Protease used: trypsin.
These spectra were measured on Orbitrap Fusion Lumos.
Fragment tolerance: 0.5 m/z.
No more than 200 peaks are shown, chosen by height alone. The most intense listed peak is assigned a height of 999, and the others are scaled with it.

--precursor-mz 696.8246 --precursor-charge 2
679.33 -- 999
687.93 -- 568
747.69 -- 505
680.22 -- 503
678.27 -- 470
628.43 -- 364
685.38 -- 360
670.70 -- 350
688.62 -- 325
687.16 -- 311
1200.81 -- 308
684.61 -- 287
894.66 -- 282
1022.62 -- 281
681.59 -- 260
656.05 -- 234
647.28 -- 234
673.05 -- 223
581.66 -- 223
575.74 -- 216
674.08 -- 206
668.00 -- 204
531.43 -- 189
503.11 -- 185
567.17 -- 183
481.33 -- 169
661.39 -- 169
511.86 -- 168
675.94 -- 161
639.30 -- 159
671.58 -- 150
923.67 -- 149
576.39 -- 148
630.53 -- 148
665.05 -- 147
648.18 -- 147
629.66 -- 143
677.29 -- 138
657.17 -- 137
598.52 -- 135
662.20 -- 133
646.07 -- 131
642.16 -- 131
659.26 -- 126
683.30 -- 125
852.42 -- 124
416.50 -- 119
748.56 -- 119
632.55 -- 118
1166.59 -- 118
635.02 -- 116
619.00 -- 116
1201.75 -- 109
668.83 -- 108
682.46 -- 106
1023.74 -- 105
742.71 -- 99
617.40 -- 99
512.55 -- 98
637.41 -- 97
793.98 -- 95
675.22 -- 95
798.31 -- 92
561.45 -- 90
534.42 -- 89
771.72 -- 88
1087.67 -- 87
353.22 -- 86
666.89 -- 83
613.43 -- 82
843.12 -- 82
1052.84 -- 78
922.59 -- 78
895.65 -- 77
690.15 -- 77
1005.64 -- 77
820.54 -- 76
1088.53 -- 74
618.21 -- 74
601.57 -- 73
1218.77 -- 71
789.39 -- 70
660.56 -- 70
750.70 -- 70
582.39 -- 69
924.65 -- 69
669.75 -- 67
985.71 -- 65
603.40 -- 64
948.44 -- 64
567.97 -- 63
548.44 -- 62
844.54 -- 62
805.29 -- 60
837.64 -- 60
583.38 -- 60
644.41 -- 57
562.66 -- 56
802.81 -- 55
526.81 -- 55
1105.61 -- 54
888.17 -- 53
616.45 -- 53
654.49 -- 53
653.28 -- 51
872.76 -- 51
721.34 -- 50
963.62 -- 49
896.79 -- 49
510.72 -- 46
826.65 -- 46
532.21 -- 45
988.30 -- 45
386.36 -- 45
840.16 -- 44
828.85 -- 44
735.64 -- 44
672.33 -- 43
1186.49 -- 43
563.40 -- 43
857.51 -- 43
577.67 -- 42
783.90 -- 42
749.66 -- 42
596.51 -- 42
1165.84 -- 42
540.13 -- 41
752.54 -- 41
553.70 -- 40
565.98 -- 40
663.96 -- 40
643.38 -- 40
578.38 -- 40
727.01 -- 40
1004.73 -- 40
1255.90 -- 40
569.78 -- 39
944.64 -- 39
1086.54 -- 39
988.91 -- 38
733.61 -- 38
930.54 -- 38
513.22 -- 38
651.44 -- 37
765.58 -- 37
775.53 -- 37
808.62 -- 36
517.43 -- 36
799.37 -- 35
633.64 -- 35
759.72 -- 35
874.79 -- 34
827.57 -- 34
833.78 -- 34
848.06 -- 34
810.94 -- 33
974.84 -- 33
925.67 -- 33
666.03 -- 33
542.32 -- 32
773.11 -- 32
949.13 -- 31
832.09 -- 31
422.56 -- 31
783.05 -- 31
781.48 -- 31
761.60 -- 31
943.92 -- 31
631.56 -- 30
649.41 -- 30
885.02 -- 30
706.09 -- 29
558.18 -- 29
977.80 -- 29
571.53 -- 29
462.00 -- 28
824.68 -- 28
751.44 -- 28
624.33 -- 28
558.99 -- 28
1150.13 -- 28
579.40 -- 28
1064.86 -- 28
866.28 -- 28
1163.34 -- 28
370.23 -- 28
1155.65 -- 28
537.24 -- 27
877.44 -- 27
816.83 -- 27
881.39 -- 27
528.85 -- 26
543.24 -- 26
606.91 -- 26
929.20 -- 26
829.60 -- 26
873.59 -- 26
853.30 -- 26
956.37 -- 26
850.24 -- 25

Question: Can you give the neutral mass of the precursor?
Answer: (m/z − 1.00728) × 2 = 1391.635 Da.

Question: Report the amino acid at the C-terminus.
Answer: Arginine, R.

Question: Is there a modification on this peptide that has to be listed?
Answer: Yes, record oxidation on M5.

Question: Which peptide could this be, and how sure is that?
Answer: ELQQM[Oxidation]SEDQIR (0.99)

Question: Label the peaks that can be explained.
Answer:
- y3, 416.50
- y4, 531.43
- y6, 747.69
- y7, 894.66
- y8, 1022.62
- y8 2+, 511.86
- y10 2+, 632.55
- b9, 1105.61
- b10, 1218.77
- b3-H2O, 353.22
- b4-H2O, 481.33
- b5-H2O, 628.43
- b7-H2O, 844.54
- b9-H2O, 1087.67
- b10-H2O, 1200.81
- precursor-H2O 2+, 687.93
- y6 M+1, 748.56
- y7 M+1, 895.65
- y8 M+1, 1023.74
- b10-H2O M+1, 1201.75

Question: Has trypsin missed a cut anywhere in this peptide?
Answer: None.

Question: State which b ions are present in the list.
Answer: b9 and b10.

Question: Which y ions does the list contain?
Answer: y3, y4, y6, y7, y8 and y10.